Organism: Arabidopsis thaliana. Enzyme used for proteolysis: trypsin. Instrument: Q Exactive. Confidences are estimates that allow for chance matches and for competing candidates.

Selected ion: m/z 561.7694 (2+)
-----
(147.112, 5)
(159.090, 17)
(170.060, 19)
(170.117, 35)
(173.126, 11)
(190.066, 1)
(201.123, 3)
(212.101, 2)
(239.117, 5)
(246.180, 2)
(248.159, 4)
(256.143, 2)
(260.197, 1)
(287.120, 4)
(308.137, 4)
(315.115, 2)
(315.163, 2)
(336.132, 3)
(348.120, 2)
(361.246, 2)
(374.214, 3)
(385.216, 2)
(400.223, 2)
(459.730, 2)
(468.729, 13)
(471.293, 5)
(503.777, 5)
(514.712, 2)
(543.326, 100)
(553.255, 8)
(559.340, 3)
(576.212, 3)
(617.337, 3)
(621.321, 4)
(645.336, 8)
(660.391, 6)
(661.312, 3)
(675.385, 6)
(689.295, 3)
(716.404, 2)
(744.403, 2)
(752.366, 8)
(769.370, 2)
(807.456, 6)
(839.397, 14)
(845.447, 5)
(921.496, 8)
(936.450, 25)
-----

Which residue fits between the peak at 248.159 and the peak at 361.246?
Gap 113.087: leucine or isoleucine (L/I), residue mass 113.084.

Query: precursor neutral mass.
1121.524 Da, calculated as (m/z − 1.00728) × 2.

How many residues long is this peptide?
Residue count: 9.

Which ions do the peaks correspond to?
147.11: y1
248.16: y2
361.25: y3
621.32: y5
752.37: y6
839.40: y7
936.45: y8
468.73: y8(2+)
256.14: a2
553.26: precursor-NH3(2+)
348.12: SME internal
576.21: PSMEM internal
689.30: PSMEMI internal
159.09: imm W

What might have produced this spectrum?
WPSMEMITK
Posterior probability: 99%

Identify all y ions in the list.
y1, y2, y3, y5, y6, y7 and y8.

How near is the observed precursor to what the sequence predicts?
Calculated m/z: 561.7697; error: -0.6 ppm.

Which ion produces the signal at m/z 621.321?
Peak at m/z 621.321, assigned y5: the last 5 residues (EMITK), charge 1+.

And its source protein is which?
Protein-tyrosine-phosphatase MKP1 (MKP1, Q9C5S1), residues 678 to 686; number of other genes with the same peptide: 4.